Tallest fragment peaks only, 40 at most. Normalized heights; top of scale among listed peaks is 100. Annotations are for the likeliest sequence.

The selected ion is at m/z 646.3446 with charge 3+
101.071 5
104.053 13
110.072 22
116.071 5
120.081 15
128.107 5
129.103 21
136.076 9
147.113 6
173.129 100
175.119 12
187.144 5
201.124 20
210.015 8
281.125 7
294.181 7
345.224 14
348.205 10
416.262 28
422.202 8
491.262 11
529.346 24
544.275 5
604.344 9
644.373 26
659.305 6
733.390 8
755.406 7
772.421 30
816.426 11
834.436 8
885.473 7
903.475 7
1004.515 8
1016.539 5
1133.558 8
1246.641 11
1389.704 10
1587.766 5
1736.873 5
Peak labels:
  175.12 y1
  345.22 y3
  416.26 y4
  529.35 y5
  644.37 y6
  772.42 y7
  903.48 y8
  1004.52 y9
  1133.56 y10
  1246.64 y11
  1389.70 y12
  201.12 b2
  755.41 y7-NH3
  1016.54 b9-H2O
  173.13 a2
  281.13 int(HE(+14.02))
  348.21 int(PLH)
  491.26 int(PLHE(+14.02))
  604.34 int(PLHE(+14.02)I)
  733.39 int(PLHE(+14.02)IE)
  101.07 imm(Q)
  104.05 imm(M)
  110.07 imm(H)
Best candidate: SIPLHE(+14.02)IETMQDIAGLR (very likely)
Chemical formula: C84H141N23O27S | Error: +1.6 ppm | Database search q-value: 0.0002 | Stretches of unproven order: S1-I2, P3-H5, G15-L16

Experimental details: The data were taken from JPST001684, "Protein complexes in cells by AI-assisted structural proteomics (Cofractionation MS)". Sample: Bacillus subtilis subsp. subtilis str. 168. The sample: strain: 168. Enzyme used for proteolysis: trypsin. The experiment used Q Exactive as its mass spectrometer.